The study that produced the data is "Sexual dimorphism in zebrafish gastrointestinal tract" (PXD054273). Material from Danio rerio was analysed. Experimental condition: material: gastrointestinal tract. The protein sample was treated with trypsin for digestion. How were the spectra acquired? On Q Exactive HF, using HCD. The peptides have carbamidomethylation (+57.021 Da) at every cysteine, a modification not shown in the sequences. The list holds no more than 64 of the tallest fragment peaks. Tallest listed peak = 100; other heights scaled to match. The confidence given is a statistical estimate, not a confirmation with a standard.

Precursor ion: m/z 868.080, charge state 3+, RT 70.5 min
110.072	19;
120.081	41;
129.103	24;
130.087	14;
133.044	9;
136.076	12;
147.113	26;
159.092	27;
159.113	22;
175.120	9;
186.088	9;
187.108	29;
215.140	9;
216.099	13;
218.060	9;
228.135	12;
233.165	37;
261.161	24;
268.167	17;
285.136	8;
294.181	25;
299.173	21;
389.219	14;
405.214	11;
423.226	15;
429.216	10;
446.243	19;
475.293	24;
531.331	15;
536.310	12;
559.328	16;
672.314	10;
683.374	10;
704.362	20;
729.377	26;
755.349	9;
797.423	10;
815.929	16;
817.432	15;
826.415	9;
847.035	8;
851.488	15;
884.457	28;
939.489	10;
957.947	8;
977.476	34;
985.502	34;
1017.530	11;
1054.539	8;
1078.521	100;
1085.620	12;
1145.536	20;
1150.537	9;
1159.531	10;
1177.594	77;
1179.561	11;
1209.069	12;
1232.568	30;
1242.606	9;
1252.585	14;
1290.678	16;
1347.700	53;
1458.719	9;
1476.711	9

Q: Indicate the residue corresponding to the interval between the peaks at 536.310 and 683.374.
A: Taking the difference yields 147.064, in agreement with phenylalanine (F), residue mass 147.068.

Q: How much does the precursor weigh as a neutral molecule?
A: 2601.218 Da, the result of (m/z minus 1.00728) times 3.

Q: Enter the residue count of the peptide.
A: The peptide is 22 residues long.

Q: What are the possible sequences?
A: VSVQQFHLDTSQSCTSNFLEFK - 99%

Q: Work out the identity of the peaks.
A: 147.113 y1; 294.181 y2; 423.226 y3; 536.310 y4; 683.374 y5; 797.423 y6; 884.457 y7; 985.502 y8; 1145.536 y9; 1232.568 y10; 187.108 b2; 826.415 b7; 939.489 b8; 1054.539 b9; 1242.606 b11; 129.103 y1-18; 130.087 y1-17; 405.214 y3-18; 1150.537 y19-17^2; 268.167 b3-18; 159.113 a2; 110.072 immonium H; 120.081 immonium F; 133.044 immonium C(cam)

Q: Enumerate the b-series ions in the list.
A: b2, b7, b8, b9 and b11.